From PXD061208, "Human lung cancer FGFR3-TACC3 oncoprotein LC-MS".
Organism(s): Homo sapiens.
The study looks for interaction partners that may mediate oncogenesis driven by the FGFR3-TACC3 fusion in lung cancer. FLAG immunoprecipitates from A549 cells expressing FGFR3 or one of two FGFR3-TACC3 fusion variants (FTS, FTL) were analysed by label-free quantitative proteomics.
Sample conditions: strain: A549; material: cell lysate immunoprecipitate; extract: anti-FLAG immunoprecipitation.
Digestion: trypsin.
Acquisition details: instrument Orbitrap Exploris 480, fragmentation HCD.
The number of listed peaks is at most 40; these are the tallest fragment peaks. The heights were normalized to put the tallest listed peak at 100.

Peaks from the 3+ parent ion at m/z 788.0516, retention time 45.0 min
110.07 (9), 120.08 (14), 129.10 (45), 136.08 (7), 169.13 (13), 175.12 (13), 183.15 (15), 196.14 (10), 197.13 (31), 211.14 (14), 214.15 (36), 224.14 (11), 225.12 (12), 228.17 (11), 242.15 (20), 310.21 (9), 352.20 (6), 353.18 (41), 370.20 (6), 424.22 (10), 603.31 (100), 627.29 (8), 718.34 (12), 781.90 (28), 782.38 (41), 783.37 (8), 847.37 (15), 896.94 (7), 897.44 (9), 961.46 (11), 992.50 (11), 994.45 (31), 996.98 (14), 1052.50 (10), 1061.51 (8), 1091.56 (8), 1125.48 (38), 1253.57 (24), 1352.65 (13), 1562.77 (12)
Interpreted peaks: 175.12 -> y(1) +R; 603.31 -> y(5); 718.34 -> y(6) +D; 847.37 -> y(7) +E; 994.45 -> y(8) +F; 1125.48 -> y(9) +M; 1253.57 -> y(10) +K; 627.29 -> y(10)^2+; 1352.65 -> y(11) +V; 1562.77 -> y(13) +PI; 781.90 -> y(13)^2+; 896.94 -> y(15)^2+ +TE; 961.46 -> y(16)^2+ +E; 996.98 -> y(17)^2+ +A; 242.15 -> b(2) +QL; 370.20 -> b(3) +Q; 897.44 -> b(8); 1052.50 -> y(18)-NH3^2+; 224.14 -> b(2)-H2O; 225.12 -> b(2)-NH3; 352.20 -> b(3)-H2O; 353.18 -> b(3)-NH3; 424.22 -> b(4)-NH3; 992.50 -> b(9)-H2O; 1091.56 -> b(10)-H2O; 214.15 -> a(2); 782.38 -> parent-NH3^3+; 183.15 -> internal-PI-CO; 211.14 -> internal-PI; 228.17 -> internal-VK; 310.21 -> internal-PIV; 120.08 -> F immonium
First choice: QLQAETEPIVKMFEDPETTR
Reliability: 99%
Other contenders: -
Mods: none | Molecular formula: C102H164N26O36S | Precursor mass error: -8.1 ppm | Matched intensity: 82% | Cleavages seen: 14 of 19 | Protein match: Eukaryotic translation initiation factor 3 subunit E (EIF3E, P60228) | Residues: 83-102 | Species: Homo sapiens | Measured neutral mass: 2361.133 Da